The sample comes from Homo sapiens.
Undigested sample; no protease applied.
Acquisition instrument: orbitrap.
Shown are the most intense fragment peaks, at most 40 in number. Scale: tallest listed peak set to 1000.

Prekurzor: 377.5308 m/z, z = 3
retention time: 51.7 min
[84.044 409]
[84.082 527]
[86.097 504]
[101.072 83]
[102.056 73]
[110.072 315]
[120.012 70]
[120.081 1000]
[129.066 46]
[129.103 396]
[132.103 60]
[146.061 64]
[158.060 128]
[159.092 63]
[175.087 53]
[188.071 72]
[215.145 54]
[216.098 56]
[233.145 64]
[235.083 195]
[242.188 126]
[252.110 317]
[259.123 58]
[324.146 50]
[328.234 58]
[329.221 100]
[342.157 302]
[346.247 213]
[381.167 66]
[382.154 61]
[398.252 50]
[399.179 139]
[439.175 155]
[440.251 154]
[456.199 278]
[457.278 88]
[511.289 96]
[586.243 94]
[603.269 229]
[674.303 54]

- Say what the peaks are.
  84.044 is Imm-Q-NH3; 84.082 is Imm-K-NH3; 86.097 is Imm-L/I; 101.072 is Imm-Q; 110.072 is Imm-H; 120.081 is Imm-F; 159.092 is Imm-W; 216.098 is internal SQ; 242.188 is b2; 252.110 is internal NH; 324.146 is y2-H2O; 329.221 is b3; 342.157 is y2; 399.179 is internal FNH; 439.175 is y3-NH3; 440.251 is b4-NH3; 456.199 is y3; 457.278 is b4; 511.289 is b5-NH3; 586.243 is y4-NH3; 603.269 is y4; 674.303 is y5

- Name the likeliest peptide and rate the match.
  {"KLSQAFNHW": "confident, 99%"}